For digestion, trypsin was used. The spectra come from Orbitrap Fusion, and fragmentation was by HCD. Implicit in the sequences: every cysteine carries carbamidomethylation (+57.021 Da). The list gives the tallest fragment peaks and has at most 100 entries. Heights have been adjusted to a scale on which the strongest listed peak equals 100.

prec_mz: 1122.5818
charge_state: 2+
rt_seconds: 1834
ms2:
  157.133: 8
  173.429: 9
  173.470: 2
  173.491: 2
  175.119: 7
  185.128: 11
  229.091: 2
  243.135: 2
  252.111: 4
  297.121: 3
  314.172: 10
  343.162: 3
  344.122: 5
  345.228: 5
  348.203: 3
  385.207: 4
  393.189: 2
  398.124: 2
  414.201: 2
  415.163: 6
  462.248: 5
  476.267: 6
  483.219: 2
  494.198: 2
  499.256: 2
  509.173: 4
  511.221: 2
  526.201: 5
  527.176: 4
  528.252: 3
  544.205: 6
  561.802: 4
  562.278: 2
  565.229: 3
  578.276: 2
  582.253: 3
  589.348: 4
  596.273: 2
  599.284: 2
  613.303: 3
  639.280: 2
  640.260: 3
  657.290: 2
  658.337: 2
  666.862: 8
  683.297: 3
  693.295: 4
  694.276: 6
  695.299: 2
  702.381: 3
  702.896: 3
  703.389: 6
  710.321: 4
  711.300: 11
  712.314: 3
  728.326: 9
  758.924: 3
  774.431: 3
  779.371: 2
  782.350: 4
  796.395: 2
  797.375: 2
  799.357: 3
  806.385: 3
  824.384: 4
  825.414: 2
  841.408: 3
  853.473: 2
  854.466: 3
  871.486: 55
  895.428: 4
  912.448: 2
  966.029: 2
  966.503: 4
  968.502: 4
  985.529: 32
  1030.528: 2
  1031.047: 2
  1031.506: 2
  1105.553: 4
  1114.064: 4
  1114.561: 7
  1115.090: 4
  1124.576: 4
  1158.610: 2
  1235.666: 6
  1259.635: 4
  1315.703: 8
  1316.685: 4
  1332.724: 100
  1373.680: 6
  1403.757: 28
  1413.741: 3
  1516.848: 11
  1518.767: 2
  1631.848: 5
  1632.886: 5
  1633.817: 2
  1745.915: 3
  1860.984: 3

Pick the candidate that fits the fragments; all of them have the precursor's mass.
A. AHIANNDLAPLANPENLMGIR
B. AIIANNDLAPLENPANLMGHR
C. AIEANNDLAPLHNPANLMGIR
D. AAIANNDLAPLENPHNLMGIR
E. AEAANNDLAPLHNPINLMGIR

Select C (AIEANNDLAPLHNPANLMGIR). b and y ions matched in the spectrum: 7 for A, 5 for B, 29 for C, 5 for D and 7 for E.

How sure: secure
Identified fragments:
157.133	a2
175.119	y1
185.128	b2
243.135	internal IE
252.111	internal HN
314.172	b3
343.162	internal NDL
344.122	internal NND
345.228	y3
348.203	internal PLH
385.207	b4
414.201	internal NDLA
462.248	internal PLHN
476.267	y4
499.256	b5
561.802	y10^2
589.348	y5
596.273	b6-NH3
613.303	b6
666.862	y12^2
702.381	y13^2
703.389	y6
710.321	b7-H2O
711.300	b7-NH3
728.326	b7
758.924	y14^2
774.431	y7
824.384	b8-NH3
841.408	b8
854.466	y8-NH3
871.486	y8
895.428	b9-NH3
912.448	b9
968.502	y9-NH3
985.529	y9
1030.528	y19^2
1105.553	b11-NH3
1114.064	parent-NH3^2
1114.561	parent-NH3^2 M+1
1235.666	y11
1259.635	b12
1315.703	y12-NH3
1332.724	y12
1373.680	b13
1403.757	y13
1516.848	y14
1631.848	y15
1745.915	y16